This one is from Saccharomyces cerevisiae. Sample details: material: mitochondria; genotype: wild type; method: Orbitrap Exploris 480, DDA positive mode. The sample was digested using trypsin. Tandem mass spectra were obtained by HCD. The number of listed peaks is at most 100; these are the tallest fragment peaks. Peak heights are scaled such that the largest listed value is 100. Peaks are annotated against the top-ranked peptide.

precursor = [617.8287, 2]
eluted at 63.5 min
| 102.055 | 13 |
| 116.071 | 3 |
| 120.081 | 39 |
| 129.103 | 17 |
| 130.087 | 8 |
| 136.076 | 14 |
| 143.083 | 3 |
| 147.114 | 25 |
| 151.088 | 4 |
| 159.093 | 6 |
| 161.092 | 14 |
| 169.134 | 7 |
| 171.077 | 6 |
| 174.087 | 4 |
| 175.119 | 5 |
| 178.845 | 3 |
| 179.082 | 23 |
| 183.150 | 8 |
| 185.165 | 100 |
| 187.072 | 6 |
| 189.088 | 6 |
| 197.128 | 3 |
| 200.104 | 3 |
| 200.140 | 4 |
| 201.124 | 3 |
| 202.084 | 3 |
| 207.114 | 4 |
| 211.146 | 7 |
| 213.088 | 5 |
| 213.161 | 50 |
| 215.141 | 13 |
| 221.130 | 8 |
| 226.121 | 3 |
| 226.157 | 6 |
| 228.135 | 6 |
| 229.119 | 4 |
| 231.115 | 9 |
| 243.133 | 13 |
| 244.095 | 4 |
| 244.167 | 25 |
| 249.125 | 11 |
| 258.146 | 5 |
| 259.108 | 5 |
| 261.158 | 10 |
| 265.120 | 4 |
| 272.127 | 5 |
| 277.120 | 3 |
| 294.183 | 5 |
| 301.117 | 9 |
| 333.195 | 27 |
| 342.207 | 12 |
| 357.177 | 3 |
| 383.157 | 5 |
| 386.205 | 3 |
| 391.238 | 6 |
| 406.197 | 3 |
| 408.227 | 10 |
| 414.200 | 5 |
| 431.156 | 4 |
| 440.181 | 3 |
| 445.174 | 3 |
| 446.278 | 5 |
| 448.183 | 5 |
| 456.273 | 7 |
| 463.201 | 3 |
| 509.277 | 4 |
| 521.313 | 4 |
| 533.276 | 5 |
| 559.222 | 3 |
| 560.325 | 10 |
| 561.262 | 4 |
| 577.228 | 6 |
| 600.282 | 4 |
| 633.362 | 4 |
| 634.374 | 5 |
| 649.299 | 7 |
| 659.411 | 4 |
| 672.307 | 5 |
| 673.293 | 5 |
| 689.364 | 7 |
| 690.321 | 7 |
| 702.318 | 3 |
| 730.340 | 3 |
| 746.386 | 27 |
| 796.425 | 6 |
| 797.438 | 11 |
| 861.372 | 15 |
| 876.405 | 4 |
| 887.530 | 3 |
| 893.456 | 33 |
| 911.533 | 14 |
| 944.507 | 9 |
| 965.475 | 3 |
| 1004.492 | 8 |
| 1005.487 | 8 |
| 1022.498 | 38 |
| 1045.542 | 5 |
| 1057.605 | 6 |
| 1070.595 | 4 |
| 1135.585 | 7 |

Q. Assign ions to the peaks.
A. y1+ +K at 147.114, y2+ +W at 333.195, y3+ +I at 446.278, y4+ +N at 560.325, y5+ +E at 689.364, y6+ +G at 746.386, y7+ +F at 893.456, y8+ +E at 1022.498, y9+ +L at 1135.585, b2+ +VL at 213.161, b3+ +E at 342.207, y1-H2O+ at 129.103, y1-NH3+ at 130.087, y8-H2O+ at 1004.492, a2+ at 185.165, int GE at 187.072, int NI-CO at 200.140, int LE-CO at 215.141, int NI at 228.135, int LE at 243.133, int EN at 244.095, int EF-CO at 249.125, int EF-H2O at 259.108, int EF at 277.120, int GEN at 301.117, int ENI at 357.177, int GENI at 414.200, int FGEN at 448.183, Imm-E at 102.055, Imm-F at 120.081, Imm-W at 159.093, y8-H2O+ iso1 at 1005.487

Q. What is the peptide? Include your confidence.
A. VLEFGENIWK
Confidence: 0.99
Other candidates: none found

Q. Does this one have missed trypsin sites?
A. Count: 0.